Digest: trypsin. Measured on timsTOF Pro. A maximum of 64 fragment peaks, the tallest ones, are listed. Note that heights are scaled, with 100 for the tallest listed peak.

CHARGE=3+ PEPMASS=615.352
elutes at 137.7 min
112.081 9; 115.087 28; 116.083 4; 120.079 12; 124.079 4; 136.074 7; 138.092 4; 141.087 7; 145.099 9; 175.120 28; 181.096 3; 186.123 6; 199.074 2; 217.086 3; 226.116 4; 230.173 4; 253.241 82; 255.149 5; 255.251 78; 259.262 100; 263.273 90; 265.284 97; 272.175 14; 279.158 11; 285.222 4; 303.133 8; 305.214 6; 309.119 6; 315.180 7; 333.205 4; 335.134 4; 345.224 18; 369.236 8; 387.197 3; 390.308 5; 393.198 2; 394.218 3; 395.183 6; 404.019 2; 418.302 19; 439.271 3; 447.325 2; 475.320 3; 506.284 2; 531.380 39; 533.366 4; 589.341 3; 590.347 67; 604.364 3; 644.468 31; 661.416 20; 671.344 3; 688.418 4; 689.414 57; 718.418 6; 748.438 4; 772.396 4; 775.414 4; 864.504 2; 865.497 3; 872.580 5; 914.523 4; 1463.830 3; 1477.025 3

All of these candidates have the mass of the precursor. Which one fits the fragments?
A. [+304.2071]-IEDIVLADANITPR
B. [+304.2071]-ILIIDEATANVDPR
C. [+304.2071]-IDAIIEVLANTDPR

Pick B, [+304.2071]-ILIIDEATANVDPR. A count of matched b and y ions gives 3 for A, 9 for B and 5 for C.

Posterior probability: 99%
Marked peaks: y1 at 175.120, y2 at 272.175, y3 at 387.197, y6 at 671.344, y7 at 772.396, b1 at 418.302, b2 at 531.380, b3 at 644.468, b5 at 872.580, y2-NH3 at 255.149, a1 at 390.308, tag ion at 305.214